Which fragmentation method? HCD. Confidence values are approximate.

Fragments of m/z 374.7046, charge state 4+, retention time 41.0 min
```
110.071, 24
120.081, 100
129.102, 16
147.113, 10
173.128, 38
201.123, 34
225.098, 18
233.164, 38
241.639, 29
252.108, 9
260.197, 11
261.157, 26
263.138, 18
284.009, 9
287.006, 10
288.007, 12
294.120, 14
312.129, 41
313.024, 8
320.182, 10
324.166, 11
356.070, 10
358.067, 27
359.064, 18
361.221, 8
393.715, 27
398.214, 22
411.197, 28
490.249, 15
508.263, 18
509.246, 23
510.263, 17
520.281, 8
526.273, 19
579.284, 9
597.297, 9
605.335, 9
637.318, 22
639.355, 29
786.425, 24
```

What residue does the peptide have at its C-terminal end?
Lysine (K)

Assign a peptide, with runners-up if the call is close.
SSHVVSLFLQHNK 0.99

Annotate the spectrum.
110.071 -> H immonium, 120.081 -> F immonium, 129.102 -> y1-H2O, 147.113 -> y1, 173.128 -> int(SL-CO), 201.123 -> int(SL), 225.098 -> int(SH), 252.108 -> int(HN), 261.157 -> y2, 294.120 -> b3-H2O, 312.129 -> b3, 320.182 -> y5^2, 324.166 -> int(SHV), 393.715 -> y6^2, 398.214 -> y3, 411.197 -> b4, 508.263 -> y4-H2O, 509.246 -> y4-NH3, 510.263 -> b5, 526.273 -> y4, 579.284 -> b6-H2O, 597.297 -> b6, 639.355 -> y5, 786.425 -> y6

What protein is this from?
Leucine-rich repeats and immunoglobulin-like domains protein 1 (LRIG1, Q96JA1), residues 114 to 126.

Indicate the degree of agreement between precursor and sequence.
Since the calculated m/z is 374.7059, the error works out to -3.3 ppm.